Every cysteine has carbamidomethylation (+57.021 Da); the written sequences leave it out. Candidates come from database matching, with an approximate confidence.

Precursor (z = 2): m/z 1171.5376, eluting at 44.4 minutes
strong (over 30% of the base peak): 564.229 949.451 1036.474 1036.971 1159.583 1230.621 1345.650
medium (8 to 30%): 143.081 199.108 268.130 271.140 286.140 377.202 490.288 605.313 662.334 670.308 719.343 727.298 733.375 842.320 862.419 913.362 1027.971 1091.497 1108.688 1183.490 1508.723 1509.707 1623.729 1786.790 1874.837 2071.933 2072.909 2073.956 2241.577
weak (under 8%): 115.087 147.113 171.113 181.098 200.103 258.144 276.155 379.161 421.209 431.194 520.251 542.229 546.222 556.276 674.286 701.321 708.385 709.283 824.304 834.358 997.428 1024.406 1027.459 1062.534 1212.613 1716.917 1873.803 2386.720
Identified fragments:
| m/z | ion |
|---|---|
| 147.113 | y1 |
| 276.155 | y2 |
| 377.202 | y3 |
| 490.288 | y4 |
| 605.313 | y5 |
| 662.334 | y6 |
| 733.375 | y7 |
| 862.419 | y8 |
| 949.451 | y9 |
| 1062.534 | y10 |
| 1159.583 | y11 |
| 1230.621 | y12 |
| 1345.650 | y13 |
| 1508.723 | y14 |
| 1623.729 | y15 |
| 1786.790 | y16 |
| 2071.933 | y19 |
| 1036.474 | y19++ |
| 143.081 | b2 |
| 271.140 | b3 |
| 556.276 | b6 |
| 719.343 | b7 |
| 834.358 | b8 |
| 997.428 | b9 |
| 1183.490 | b11 |
| 258.144 | y2-H2O |
| 1212.613 | y12-H2O |
| 1027.459 | y19-H2O++ |
| 1027.971 | y19-NH3++ |
| 1091.497 | y20-H2O++ |
| 701.321 | b7-H2O |
| 115.087 | a2 |
| 171.113 | internal-PT-CO |
| 181.098 | internal-PT-H2O |
| 199.108 | internal-PT |
| 200.103 | internal-AQ |
| 268.130 | internal-PTS-H2O |
| 286.140 | internal-PTS |
| 564.229 | internal-PTSYD |
| 727.298 | internal-PTSYDY |
| 1036.971 | y19++ isotope |
Best candidate: AAQPTSYDYDAPLSEAGDLTEK [99%]
Calculated mass: 2341.0598 Da; Error: +0.4 ppm; Bond coverage: 18 of 21; Protein's organism: Homo sapiens; Observed mass: 2341.061 Da

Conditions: The origin of the sample is Homo sapiens. Spectra were acquired by HCD fragmentation.